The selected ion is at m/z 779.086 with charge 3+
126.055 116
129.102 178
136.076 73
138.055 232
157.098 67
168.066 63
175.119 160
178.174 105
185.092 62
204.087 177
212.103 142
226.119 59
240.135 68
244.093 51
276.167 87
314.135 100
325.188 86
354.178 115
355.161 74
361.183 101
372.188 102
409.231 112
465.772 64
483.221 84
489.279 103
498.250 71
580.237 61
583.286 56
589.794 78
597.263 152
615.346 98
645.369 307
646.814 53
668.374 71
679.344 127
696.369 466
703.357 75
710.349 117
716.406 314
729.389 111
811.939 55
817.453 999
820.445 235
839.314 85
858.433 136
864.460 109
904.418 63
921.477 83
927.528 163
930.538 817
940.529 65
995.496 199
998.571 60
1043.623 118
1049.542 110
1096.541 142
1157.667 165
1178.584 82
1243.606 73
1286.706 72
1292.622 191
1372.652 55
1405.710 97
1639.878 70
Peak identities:
175.119	y1
361.183	y3
489.279	y4
645.369	y6
716.406	y7
817.453	y8
409.231	y8++
930.538	y9
465.772	y9++
1043.623	y10
1157.667	y11
1286.706	y12
1639.878	y16
820.445	y16++
372.188	b3
583.286	b5
696.369	b6
864.460	b8
921.477	b9
1049.542	b10
1178.584	b11
589.794	b11++
1292.622	b12
646.814	b12++
1405.710	b13
703.357	b13++
240.135	b2-H2O
354.178	b3-H2O
355.161	b3-NH3
226.119	b4-H2O++
679.344	b6-NH3
668.374	a6
129.102	internal GV-CO
157.098	internal GV
212.103	internal NP
244.093	internal EN
325.188	internal PNL
483.221	internal PAGQE
597.263	internal PAGQEN
Peptide call: KENPNLPAGQENIITAGVKGER
Posterior probability: 99%
PTMs: none; Molecular formula: C99H167N31O34; Matched intensity: 71%; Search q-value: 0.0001; Stretches of unproven order: K1-N3, P4-N5, P7-A8, G17-V18, G20-E21

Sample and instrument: Digestion of the proteins employed trypsin. Instrument: Orbitrap Fusion Lumos (fragmentation by HCD).